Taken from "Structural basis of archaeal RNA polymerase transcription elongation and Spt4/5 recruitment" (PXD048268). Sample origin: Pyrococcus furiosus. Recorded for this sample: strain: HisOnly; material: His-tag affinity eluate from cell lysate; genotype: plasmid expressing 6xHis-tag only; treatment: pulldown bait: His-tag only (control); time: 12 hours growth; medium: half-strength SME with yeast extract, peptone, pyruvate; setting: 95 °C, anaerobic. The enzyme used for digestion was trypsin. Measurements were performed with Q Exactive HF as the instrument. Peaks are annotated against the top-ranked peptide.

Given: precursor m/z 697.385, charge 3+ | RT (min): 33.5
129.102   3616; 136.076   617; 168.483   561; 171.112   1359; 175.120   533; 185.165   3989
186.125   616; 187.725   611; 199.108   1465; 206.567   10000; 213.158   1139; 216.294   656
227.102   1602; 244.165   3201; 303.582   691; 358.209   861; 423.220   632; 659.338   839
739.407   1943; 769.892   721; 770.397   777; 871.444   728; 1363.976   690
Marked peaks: 244.17 = y2 | 358.21 = y3 | 739.41 = y7 | 769.89 = y15^2 | 213.16 = b2 | 129.10 = y1-18 | 185.17 = a2 | 770.40 = y15^2 13C
Interpretation: IVPELGKGPVM(ox)DVGPNINPK, high
Mods: oxidation on M11
Explained intensity: 43%
Bond coverage: 5 of 19
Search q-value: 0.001
From protein: Lysyl aminopeptidase (PF1861, Q8TZW4)
Precursor neutral mass: 2089.133 Da
Order not fixed by the main ion series: I1-V2, P3-L5, G6-V13, G14-I17, P19-K20